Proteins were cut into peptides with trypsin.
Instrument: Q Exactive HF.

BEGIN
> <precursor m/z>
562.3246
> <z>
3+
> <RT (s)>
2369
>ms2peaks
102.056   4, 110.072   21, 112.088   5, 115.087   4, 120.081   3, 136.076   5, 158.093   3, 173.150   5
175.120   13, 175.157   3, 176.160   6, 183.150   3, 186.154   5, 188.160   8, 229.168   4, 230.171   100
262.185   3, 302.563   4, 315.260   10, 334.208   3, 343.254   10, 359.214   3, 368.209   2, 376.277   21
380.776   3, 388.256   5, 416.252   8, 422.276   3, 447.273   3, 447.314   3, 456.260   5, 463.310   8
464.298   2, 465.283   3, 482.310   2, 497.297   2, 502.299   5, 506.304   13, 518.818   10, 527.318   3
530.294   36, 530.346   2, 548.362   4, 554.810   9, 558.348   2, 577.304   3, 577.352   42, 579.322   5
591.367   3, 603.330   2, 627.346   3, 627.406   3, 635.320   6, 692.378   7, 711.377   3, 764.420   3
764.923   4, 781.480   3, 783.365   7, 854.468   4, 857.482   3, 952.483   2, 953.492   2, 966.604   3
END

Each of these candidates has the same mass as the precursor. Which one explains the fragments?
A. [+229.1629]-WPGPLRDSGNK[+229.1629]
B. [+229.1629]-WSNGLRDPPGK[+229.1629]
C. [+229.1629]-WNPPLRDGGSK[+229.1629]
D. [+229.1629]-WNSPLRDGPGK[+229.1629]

Answer: C

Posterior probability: 0.99
Interpreted peaks:
ion	m/z
Imm-R-NH3	112.088
whole tag	230.171
y1	376.277
a1	388.256
b1	416.252
y2	463.310
internal-PPLR	464.298
b6^2+	497.297
a2	502.299
b2	530.294
b7^2+	554.810
y4	577.352
internal-PPLRD	579.322
b3	627.346
y5	692.378